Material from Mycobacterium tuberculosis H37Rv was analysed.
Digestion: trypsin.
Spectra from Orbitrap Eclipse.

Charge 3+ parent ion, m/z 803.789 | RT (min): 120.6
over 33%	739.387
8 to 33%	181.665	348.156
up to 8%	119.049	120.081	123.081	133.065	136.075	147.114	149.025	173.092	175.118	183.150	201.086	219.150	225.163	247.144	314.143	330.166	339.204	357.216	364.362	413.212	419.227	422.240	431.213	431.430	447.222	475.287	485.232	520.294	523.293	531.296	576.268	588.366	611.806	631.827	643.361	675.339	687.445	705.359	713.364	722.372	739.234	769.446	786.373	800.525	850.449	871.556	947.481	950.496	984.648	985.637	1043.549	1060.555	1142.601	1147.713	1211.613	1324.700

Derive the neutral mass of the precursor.
M = (m/z − 1.00728) × 3 = 2408.345 Da.

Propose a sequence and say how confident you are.
PGGPLTAQQVGQQYLAIVLGGITK
Conf.: high

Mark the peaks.
147.11 = y1 | 475.29 = y5 | 588.37 = y6 | 687.45 = y7 | 800.53 = y8 | 871.56 = y9 | 984.65 = y10 | 1147.71 = y11 | 422.24 = b5 | 523.29 = b6 | 722.37 = b8 | 850.45 = b9 | 705.36 = b8-NH3 | 136.08 = Imm-Y

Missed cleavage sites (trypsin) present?
Zero.

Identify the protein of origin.
HTH-type transcriptional repressor KstR2 (kstR2, P9WMB9), residues 174 to 197.

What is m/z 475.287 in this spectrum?
m/z 475.287, ion y5, the last 5 residues (GGITK), charge 1+.

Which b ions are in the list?
b5, b6, b8 and b9.